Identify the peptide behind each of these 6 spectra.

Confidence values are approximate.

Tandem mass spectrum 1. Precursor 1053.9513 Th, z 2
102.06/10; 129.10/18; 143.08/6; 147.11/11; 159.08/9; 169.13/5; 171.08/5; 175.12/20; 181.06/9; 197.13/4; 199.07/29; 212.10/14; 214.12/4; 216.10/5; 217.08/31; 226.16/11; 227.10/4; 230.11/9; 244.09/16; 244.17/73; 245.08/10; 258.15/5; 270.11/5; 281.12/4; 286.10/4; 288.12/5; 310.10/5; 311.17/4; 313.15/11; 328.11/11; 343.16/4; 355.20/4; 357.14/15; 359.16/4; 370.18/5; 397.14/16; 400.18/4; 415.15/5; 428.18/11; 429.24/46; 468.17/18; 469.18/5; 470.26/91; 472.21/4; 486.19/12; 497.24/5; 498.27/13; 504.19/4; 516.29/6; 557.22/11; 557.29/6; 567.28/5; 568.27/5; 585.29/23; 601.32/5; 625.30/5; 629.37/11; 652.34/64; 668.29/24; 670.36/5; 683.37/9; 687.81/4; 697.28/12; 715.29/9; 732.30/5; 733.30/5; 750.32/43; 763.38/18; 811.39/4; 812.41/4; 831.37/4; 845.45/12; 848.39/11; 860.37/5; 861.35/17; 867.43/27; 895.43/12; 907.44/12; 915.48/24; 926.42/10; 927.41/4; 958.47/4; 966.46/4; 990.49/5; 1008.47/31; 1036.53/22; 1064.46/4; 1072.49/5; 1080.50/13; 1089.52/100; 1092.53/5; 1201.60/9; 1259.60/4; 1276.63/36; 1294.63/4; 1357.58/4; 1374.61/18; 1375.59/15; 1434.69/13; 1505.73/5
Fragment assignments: 147.11 (y1 +K) | 429.24 (y4 +PNA) | 750.32 (y7 +PGS(ph)) | 1064.46 (y10 +ADQ) | 1374.61 (y13 +PVN) | 687.81 (y13(2+)) | 217.08 (b2 +ES) | 504.19 (b5 +ESA) | 733.30 (b8 +AGT) | 1357.58 (b14) | 129.10 (y1-H2O) | 498.27 (y5-H3PO4) | 652.34 (y7-H3PO4) | 732.30 (y7-H2O) | 860.37 (y8-H2O) | 861.35 (y8-NH3) | 895.43 (y9-H3PO4) | 966.46 (y10-H3PO4) | 1080.50 (y11-H3PO4) | 1276.63 (y13-H3PO4) | 1434.69 (y15-H3PO4) | 1505.73 (y16-H3PO4) | 199.07 (b2-H2O) | 328.11 (b3-H2O) | 415.15 (b4-H2O) | 486.19 (b5-H2O) | 557.22 (b6-H2O) | 715.29 (b8-H2O) | 102.06 (a1) | 212.10 (int(SAA-H2O)) | 230.11 (int(SAA)) | 270.11 (int(ESA-H2O)) | 288.12 (int(ESA)) | 311.17 (int(PVN)) | 355.20 (int(GTPV)) | 359.16 (int(ESAA)) | 400.18 (int(VNAD)) | 497.24 (int(PVNAD)) | 625.30 (int(PVNADQ))
Ranked matches:
1) ESESAAGTPVNADQPGS(ph)PNAK | 0.99

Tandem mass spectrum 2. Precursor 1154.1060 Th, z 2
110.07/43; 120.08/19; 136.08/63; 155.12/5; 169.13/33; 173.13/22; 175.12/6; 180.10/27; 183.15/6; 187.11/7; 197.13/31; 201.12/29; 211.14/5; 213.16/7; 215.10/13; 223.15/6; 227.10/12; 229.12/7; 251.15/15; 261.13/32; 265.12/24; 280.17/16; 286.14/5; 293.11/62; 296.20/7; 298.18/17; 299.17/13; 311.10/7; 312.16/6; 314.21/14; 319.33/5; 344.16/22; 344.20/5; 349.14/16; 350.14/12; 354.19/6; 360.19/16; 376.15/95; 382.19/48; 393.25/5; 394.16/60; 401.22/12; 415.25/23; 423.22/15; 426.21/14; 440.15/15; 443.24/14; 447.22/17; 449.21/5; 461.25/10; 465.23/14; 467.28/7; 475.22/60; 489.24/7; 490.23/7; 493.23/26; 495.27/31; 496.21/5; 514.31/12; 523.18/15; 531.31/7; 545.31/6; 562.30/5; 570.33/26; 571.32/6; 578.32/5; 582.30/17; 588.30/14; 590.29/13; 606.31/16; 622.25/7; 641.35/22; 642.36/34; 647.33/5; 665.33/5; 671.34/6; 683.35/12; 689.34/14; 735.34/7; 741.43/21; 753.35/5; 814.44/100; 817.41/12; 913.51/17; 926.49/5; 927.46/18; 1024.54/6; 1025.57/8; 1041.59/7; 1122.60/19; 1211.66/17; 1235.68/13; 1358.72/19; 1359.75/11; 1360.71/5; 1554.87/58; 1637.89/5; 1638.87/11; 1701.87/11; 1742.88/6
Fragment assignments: 570.33 (y5) | 814.44 (y7 +PF) | 913.51 (y8 +V) | 1041.59 (y9 +Q) | 1211.66 (y11 +GI) | 1358.72 (y12 +F) | 1554.87 (y14 +PV) | 293.11 (b2 +YE) | 394.16 (b3 +T) | 493.23 (b4 +V) | 606.31 (b5 +I) | 753.35 (b6 +M(ox)) | 415.25 (y4-H2O) | 1024.54 (y9-NH3) | 376.15 (b3-H2O) | 475.22 (b4-H2O) | 588.30 (b5-H2O) | 689.34 (b6-CH4SO) | 735.34 (b6-H2O) | 265.12 (a2) | 465.23 (a4) | 169.13 (int(PV-CO)) | 173.13 (int(TV-CO)) | 197.13 (int(PV)) | 201.12 (int(TV)) | 213.16 (int(VI)) | 223.15 (int(HI-CO)) | 251.15 (int(HI)) | 261.13 (int(IM(ox))) | 296.20 (int(TVI-H2O)) | 299.17 (int(GIQ)) | 314.21 (int(TVI)) | 344.16 (int(M(ox)PV)) | 344.20 (int(PVF)) | 360.19 (int(VIM(ox))) | 382.19 (int(PFH)) | 401.22 (int(PVFG)) | 495.27 (int(PFHI)) | 514.31 (int(PVFGI)) | 582.30 (int(PFHIS)) | 642.36 (int(PVFGIQ)) | 683.35 (int(PFHIST)) | 110.07 (imm(H)) | 120.08 (imm(F)) | 136.08 (imm(Y))
Ranked matches:
1) YETVIM(ox)PVFGIQVPFHISTI | 0.99

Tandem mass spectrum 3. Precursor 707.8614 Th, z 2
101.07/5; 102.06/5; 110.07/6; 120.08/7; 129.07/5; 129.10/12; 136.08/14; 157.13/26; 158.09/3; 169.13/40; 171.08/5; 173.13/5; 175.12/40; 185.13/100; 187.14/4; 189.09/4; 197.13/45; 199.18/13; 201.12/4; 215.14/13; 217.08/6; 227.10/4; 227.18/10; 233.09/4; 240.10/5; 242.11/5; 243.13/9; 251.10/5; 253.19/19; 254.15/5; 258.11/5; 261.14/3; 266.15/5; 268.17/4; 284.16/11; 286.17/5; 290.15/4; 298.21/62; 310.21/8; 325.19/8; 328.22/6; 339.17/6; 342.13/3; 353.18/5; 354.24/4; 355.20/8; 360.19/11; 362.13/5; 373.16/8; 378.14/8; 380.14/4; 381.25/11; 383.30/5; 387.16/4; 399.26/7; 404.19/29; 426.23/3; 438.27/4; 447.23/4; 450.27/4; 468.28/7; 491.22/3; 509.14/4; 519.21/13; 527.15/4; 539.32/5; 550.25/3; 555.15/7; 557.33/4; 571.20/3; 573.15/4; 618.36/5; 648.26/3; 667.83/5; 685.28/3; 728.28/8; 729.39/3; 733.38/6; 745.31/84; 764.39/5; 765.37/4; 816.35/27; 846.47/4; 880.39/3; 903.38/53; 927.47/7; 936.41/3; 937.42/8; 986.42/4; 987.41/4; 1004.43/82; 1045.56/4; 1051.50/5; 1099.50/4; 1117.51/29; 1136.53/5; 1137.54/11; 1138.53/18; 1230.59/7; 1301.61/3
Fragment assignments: 175.12 (y1 +R) | 290.15 (y2 +D) | 404.19 (y3 +N) | 519.21 (y4 +N(deam)) | 648.26 (y5 +E) | 745.31 (y6 +P) | 373.16 (y6(2+)) | 816.35 (y7 +A) | 903.38 (y8 +S) | 1004.43 (y9 +T) | 1117.51 (y10 +L) | 1230.59 (y11 +L) | 185.13 (b2 +IA) | 298.21 (b3 +L) | 158.09 (y1-NH3) | 387.16 (y3-NH3) | 728.28 (y6-NH3) | 986.42 (y9-H2O) | 1099.50 (y10-H2O) | 550.25 (y10-H2O(2+)) | 157.13 (a2) | 171.08 (int(TS-H2O)) | 187.14 (int(LT-CO)) | 189.09 (int(TS)) | 197.13 (int(LT-H2O)) | 199.18 (int(LL-CO)) | 215.14 (int(LT)) | 227.10 (int(PE)) | 227.18 (int(LL)) | 310.21 (int(LLT-H2O)) | 328.22 (int(LLT)) | 342.13 (int(PEN(deam))) | 399.26 (int(ALLT)) | 571.20 (int(PEN(deam)ND)) | 102.06 (imm(E))
Ranked matches:
1) IALLTSAPEN(deam)NDR | 0.99

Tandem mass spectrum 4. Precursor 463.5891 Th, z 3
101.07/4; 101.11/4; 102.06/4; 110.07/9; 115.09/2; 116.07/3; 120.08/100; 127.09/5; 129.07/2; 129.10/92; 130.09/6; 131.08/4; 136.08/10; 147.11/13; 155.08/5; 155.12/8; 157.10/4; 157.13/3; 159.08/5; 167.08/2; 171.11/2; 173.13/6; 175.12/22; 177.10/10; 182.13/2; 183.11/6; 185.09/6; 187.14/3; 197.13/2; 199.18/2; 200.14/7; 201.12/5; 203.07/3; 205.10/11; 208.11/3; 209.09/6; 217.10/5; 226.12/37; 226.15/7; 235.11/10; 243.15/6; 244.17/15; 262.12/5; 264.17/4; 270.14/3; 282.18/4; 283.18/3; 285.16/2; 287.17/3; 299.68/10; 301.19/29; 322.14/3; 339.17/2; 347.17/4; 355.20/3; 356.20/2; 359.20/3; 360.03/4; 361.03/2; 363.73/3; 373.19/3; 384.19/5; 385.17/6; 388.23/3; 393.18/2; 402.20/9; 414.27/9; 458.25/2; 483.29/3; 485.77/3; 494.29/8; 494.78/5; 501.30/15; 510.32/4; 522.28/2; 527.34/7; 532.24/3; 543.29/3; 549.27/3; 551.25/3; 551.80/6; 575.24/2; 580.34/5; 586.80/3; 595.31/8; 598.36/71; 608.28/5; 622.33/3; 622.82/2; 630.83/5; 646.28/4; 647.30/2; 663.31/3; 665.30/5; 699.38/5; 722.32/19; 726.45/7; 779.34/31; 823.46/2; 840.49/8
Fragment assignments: 147.11 (y1 +K) | 244.17 (y2 +P) | 301.19 (y3 +G) | 414.27 (y4 +I) | 501.30 (y5 +S) | 598.36 (y6 +P) | 299.68 (y6(2+)) | 726.45 (y7 +K) | 363.73 (y7(2+)) | 840.49 (y8 +N) | 494.29 (y9(2+) +F) | 551.80 (y10(2+) +N(deam)) | 595.31 (y11(2+) +S) | 630.83 (y12(2+) +A) | 200.14 (b2 +KA) | 287.17 (b3 +S) | 402.20 (b4 +N(deam)) | 549.27 (b5 +F) | 663.31 (b6 +N) | 129.10 (y1-H2O) | 130.09 (y1-NH3) | 226.15 (y2-H2O) | 283.18 (y3-H2O) | 483.29 (y5-H2O) | 580.34 (y6-H2O) | 823.46 (y8-NH3) | 485.77 (y9-NH3(2+)) | 543.29 (y10-NH3(2+)) | 586.80 (y11-NH3(2+)) | 182.13 (b2-H2O) | 183.11 (b2-NH3) | 270.14 (b3-NH3) | 384.19 (b4-H2O) | 385.17 (b4-NH3) | 532.24 (b5-NH3) | 646.28 (b6-NH3) | 101.11 (a1) | 127.09 (int(GP-CO)) | 131.08 (int(AS-CO)) | 155.08 (int(GP)) | 157.10 (int(PS-CO)) | 159.08 (int(AS)) | 167.08 (int(PS-H2O)) | 171.11 (int(IG)) | 173.13 (int(SI-CO)) | 185.09 (int(PS)) | 201.12 (int(SI)) | 203.07 (int(SN(deam))) | 243.15 (int(NK)) | 262.12 (int(FN)) | 355.20 (int(PSIG)) | 120.08 (imm(F))
Ranked matches:
1) KASN(deam)FNKPSIGPK | 0.99

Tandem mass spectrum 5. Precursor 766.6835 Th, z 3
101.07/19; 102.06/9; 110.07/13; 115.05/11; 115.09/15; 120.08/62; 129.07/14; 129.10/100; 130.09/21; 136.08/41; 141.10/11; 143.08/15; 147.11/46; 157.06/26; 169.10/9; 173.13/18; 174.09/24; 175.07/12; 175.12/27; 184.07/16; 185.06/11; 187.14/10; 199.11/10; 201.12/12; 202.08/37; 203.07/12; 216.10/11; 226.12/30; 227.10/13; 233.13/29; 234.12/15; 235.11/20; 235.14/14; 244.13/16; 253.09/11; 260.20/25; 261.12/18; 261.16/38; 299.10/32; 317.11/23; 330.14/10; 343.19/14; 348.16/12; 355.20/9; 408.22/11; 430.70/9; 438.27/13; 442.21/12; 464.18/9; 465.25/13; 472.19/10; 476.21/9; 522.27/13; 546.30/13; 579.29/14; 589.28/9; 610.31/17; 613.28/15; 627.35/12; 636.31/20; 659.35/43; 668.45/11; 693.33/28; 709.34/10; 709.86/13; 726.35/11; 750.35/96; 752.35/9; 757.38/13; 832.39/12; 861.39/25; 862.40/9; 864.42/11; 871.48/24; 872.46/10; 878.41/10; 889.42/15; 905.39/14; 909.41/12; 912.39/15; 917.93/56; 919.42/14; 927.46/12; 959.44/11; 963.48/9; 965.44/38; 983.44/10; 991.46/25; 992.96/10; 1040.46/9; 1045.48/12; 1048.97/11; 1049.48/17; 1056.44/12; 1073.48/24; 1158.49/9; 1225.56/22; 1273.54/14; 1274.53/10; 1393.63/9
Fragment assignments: 147.11 (y1 +K) | 261.16 (y2 +N) | 408.22 (y3 +F) | 465.25 (y4 +G) | 233.13 (y4(2+)) | 522.27 (y5 +G) | 579.29 (y6 +G) | 636.31 (y7 +G) | 693.33 (y8 +G) | 750.35 (y9 +G) | 878.41 (y10 +Q) | 965.44 (y11 +S) | 1225.56 (y13 +PY) | 613.28 (y13(2+)) | 1393.63 (y15 +PA) | 832.39 (y17(2+) +NR) | 889.42 (y18(2+) +N) | 917.93 (y19(2+) +G) | 991.46 (y20(2+) +F) | 1048.97 (y21(2+) +N(deam)) | 202.08 (b2 +NS) | 317.11 (b3 +N(deam)) | 464.18 (b4 +F) | 905.39 (b8) | 1073.48 (b10 +PA) | 129.10 (y1-H2O) | 130.09 (y1-NH3) | 244.13 (y2-NH3) | 861.39 (y10-NH3) | 909.41 (y19-NH3(2+)) | 1040.46 (y21-NH3(2+)) | 184.07 (b2-H2O) | 185.06 (b2-NH3) | 299.10 (b3-H2O) | 1056.44 (b10-NH3) | 174.09 (a2) | 1045.48 (a10) | 115.05 (int(GG)) | 141.10 (int(PA-CO)) | 169.10 (int(PA)) | 175.07 (int(SN(deam)-CO)) | 203.07 (int(SN(deam))) | 216.10 (int(SQ)) | 261.12 (int(PY)) | 330.14 (int(SQGG)) | 348.16 (int(PYS)) | 442.21 (int(GNNR)) | 476.21 (int(PYSQ)) | 101.07 (imm(Q)) | 120.08 (imm(F)) | 136.08 (imm(Y)) | 1049.48 (y21(2+) isotope)
Ranked matches:
1) NSN(deam)FGNNRPAPYSQGGGGGGFNK | 0.90
2) N(deam)SNFGNNRPAPYSQGGGGGGFNK | 0.05
The peaks do not settle the modification site.

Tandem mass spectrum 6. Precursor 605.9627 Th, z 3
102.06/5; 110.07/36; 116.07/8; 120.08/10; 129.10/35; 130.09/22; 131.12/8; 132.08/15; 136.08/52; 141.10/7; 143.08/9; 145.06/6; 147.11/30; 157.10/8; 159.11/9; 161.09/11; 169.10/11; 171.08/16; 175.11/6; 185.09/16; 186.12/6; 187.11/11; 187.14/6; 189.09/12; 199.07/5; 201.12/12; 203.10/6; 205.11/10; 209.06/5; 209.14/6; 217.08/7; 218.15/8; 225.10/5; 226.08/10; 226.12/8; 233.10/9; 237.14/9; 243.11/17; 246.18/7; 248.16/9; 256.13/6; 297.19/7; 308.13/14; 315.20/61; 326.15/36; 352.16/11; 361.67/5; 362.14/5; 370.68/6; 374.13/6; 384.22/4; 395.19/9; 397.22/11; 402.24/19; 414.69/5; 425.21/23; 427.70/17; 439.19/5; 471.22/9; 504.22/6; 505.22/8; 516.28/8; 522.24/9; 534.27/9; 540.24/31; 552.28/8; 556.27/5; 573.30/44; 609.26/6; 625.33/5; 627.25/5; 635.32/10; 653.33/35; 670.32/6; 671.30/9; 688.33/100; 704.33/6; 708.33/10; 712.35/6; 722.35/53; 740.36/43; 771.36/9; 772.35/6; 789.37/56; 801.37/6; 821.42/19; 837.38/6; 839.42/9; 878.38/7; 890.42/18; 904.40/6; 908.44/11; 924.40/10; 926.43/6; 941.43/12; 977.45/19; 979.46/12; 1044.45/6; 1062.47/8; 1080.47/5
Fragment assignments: 147.11 (y1 +K) | 218.15 (y2 +A) | 315.20 (y3 +P) | 402.24 (y4 +S) | 516.28 (y5 +N) | 573.30 (y6 +G) | 688.33 (y7 +N(deam)) | 789.37 (y8 +T) | 395.19 (y8(2+)) | 890.42 (y9 +T) | 977.45 (y10 +S) | 189.09 (b2 +TS) | 326.15 (b3 +H) | 425.21 (b4 +V) | 540.24 (b5 +D) | 653.33 (b6 +L) | 740.36 (b7 +S) | 370.68 (b7(2+)) | 839.42 (b8 +V) | 129.10 (y1-H2O) | 130.09 (y1-NH3) | 201.12 (y2-NH3) | 297.19 (y3-H2O) | 384.22 (y4-H2O) | 556.27 (y6-NH3) | 670.32 (y7-H2O) | 671.30 (y7-NH3) | 771.36 (y8-H2O) | 772.35 (y8-NH3) | 171.08 (b2-H2O) | 308.13 (b3-H2O) | 635.32 (b6-H2O) | 722.35 (b7-H2O) | 361.67 (b7-H2O(2+)) | 821.42 (b8-H2O) | 908.44 (b9-H2O) | 161.09 (a2) | 625.33 (a6) | 141.10 (int(PA-CO)) | 157.10 (int(SP-CO)) | 159.11 (int(SV-CO)) | 169.10 (int(PA)) | 175.11 (int(TT-CO)) | 185.09 (int(SP)) | 187.11 (int(SV)) | 199.07 (int(TN(deam)-H2O)) | 203.10 (int(TT)) | 209.14 (int(HV-CO)) | 217.08 (int(TN(deam))) | 225.10 (int(SH)) | 237.14 (int(HV)) | 256.13 (int(SPA)) | 352.16 (int(HVD)) | 374.13 (int(N(deam)GNS)) | 439.19 (int(SHVD)) | 110.07 (imm(H))
Ranked matches:
1) TSHVDLSVSTTN(deam)GNSPAK | 0.99

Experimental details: The sample analysed here came from Drosophila melanogaster. The sample was digested using trypsin. Note that the data were acquired on Q Exactive with HCD fragmentation.